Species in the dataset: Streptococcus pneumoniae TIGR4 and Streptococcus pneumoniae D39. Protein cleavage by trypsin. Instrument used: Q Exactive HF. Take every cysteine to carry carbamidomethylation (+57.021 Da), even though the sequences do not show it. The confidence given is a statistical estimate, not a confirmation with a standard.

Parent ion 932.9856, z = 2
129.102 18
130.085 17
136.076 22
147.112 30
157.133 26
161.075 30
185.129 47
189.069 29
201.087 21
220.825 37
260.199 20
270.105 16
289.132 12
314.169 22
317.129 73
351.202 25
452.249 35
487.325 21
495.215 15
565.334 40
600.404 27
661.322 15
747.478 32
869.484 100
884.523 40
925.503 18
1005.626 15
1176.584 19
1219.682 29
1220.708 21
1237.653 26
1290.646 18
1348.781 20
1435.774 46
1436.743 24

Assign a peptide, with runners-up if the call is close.
GMQLSETAYHFLGGLIK
Chance of being right: 99%
Competing matches: none close

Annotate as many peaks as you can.
y1-H2O (129.102), y1-NH3 (130.085), imm. Y (136.076), y1 (147.112), a2 (161.075), b2 (189.069), y2 (260.199), a3 (289.132), b3 (317.129), y5 (487.325), y6 (600.404), y7 (747.478), y8 (884.523), y11 (1219.682), y13 (1435.774)

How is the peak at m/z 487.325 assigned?
m/z 487.325 is labelled y5, which refers to the last 5 residues (GGLIK), charge 1+.

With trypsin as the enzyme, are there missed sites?
No missed cleavages.